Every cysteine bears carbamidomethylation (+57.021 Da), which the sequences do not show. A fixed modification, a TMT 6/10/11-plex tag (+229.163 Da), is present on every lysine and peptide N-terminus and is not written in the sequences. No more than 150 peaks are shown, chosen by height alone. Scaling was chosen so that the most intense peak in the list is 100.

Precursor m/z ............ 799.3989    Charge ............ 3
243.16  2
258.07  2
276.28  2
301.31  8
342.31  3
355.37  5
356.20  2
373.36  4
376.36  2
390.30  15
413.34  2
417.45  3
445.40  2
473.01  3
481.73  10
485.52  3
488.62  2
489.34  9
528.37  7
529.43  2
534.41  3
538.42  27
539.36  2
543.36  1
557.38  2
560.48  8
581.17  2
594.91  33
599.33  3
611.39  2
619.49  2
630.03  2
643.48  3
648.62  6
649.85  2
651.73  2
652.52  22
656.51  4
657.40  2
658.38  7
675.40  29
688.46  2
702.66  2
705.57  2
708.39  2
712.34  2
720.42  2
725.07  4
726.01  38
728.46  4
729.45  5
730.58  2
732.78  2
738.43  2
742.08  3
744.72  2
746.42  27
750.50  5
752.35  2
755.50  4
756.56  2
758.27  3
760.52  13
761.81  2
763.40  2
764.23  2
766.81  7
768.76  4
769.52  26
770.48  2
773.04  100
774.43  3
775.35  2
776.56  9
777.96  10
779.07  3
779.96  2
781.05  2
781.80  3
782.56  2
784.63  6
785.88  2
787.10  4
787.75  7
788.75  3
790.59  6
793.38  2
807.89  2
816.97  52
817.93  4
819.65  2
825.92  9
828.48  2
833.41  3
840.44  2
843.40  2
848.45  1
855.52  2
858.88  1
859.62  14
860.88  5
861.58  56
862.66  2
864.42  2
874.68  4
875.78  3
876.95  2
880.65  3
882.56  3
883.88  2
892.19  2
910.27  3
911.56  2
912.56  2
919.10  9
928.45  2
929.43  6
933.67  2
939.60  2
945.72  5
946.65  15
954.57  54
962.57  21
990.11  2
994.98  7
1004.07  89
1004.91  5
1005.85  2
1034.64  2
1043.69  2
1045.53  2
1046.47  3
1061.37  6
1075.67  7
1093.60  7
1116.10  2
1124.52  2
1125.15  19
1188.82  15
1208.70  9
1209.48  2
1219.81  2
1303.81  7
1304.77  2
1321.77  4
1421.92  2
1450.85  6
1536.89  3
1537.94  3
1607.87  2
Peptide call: APSYGAGELLDFSLADAVNQE
Confidence: secure, 99%
Mods: only the fixed ones
Molecular formula: C103[13C]4H163N24[15N]O37
Calculated mass: 2395.1746 Da
Share of listed intensity explained: 63%
Cleavages seen: 17 of 20
Source protein: Desmin (Des, P31001)
Protein positions: 79-99
Taxon: Mus musculus
Order taken from the database: P2-S3, G7-E8, N19-Q20
Explained peaks: 301.31 = b1, 390.30 = y3, 485.52 = b3, 489.34 = y4, 538.42 = b9^2 or y10-H2O^2, 560.48 = y5, 594.91 = b10^2, 648.62 = b4, 652.52 = b11^2, 658.38 = y6-NH3, 675.40 = y6, 705.57 = b5, 726.01 = b12^2, 728.46 = y7-H2O, 729.45 = y7-NH3, 730.58 = y7-NH3 13C, 746.42 = y7, 760.52 = b13-H2O^2, 769.52 = b13^2, 776.56 = b6, 816.97 = b14-H2O^2, 825.92 = b14^2, 859.62 = y8, 861.58 = b15^2, 919.10 = b16^2, 946.65 = y9, 954.57 = b17^2, 962.57 = b8, 1004.07 = b18^2, 1075.67 = b9, 1093.60 = y10, 1125.15 = b20^2, 1188.82 = b10, 1208.70 = y11, 1303.81 = b11, 1304.77 = b11 13C, 1321.77 = y12, 1450.85 = b12, 1537.94 = b13

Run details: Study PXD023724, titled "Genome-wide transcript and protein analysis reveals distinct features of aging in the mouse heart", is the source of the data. The biological material was derived from Mus musculus. Conditions of this sample: strain: Diversity Outbred; material: heart; mixed in run: 10 mice of ages 6, 12 and 18 months, both sexes. Digestion: trypsin. Instrument: Orbitrap Fusion; fragmentation: CID. MS2 resolution: low (0.5 m/z tolerance).